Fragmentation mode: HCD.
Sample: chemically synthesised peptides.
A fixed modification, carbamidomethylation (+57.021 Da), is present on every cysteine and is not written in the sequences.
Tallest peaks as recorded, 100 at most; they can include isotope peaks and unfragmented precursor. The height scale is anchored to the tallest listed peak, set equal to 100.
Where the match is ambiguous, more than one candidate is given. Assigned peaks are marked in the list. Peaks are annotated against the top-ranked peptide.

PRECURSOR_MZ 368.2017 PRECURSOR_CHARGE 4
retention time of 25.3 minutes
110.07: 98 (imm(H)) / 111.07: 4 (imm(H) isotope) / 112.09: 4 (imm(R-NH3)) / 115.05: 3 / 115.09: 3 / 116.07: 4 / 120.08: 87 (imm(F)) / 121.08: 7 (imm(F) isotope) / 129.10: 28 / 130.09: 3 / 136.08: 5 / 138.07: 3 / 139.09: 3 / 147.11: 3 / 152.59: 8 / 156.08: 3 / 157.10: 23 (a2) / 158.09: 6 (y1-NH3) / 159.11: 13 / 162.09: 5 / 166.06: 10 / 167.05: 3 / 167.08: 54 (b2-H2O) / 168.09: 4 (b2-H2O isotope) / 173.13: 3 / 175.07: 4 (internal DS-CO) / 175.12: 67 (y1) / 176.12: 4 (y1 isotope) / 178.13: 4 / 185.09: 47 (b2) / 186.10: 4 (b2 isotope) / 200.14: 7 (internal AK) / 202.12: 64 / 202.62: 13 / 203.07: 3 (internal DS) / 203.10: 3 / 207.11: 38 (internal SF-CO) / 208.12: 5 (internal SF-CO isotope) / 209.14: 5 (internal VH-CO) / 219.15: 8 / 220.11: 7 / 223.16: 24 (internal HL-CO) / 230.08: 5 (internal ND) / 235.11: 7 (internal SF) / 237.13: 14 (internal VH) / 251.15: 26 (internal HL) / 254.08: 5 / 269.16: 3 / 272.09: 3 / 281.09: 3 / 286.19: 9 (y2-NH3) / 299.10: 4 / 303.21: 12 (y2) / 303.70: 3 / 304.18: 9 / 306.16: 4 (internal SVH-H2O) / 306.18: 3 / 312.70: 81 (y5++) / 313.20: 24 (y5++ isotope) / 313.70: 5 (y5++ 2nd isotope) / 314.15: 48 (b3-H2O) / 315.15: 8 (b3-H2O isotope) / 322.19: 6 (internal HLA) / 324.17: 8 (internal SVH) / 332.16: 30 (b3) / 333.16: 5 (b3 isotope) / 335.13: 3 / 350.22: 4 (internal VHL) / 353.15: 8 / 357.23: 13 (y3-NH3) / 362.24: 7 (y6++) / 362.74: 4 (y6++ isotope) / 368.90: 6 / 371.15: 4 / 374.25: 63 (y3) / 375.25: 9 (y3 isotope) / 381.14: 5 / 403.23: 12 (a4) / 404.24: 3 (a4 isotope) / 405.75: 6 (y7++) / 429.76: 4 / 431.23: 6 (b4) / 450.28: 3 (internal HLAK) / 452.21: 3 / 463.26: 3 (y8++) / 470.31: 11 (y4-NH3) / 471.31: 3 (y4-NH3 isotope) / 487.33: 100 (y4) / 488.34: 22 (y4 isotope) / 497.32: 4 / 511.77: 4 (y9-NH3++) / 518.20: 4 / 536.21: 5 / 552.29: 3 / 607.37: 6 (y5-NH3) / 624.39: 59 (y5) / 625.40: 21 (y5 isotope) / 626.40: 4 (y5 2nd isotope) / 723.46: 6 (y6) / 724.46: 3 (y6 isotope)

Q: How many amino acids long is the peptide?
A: Residues: 13.

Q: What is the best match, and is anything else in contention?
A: PSFVNDSVHLAKR
Chance of being right: 99%

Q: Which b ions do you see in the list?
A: b2, b3 and b4.

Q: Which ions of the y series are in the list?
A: y1, y2, y3, y4, y5, y6, y7 and y8.